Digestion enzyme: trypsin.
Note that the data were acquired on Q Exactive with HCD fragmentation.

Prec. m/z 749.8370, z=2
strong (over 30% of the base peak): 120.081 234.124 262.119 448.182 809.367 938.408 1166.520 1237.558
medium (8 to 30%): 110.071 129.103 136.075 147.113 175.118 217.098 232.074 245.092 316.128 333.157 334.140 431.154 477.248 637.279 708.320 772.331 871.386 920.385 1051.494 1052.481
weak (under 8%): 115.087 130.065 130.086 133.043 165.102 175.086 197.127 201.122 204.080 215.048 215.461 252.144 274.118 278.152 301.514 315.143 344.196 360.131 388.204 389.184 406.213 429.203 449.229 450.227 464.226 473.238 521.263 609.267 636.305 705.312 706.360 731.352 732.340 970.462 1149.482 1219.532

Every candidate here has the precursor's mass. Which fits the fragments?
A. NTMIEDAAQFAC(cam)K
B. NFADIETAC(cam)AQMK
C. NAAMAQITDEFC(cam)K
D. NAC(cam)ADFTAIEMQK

Candidate B: NFADIETAC(cam)AQMK. Matching the b and y ions to the spectrum gives 1 for A, 14 for B, 1 for C and 2 for D.

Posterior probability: 99%
Peaks accounted for: 120.081 [immonium F]; 129.103 [y1-H2O]; 130.086 [y1-NH3]; 133.043 [immonium C(cam)]; 147.113 [y1]; 204.080 [int AC(cam)-CO]; 232.074 [int AC(cam)]; 234.124 [a2]; 245.092 [b2-NH3]; 262.119 [b2]; 278.152 [y2]; 315.143 [b3-H2O]; 316.128 [b3-NH3]; 333.157 [b3]; 334.140 [int FAD]; 388.204 [y3-H2O]; 389.184 [y3-NH3]; 406.213 [y3]; 431.154 [b4-NH3]; 448.182 [b4]; 477.248 [y4]; 637.279 [y5]; 708.320 [y6]; 809.367 [y7]; 938.408 [y8]; 1051.494 [y9]; 1166.520 [y10]; 1237.558 [y11]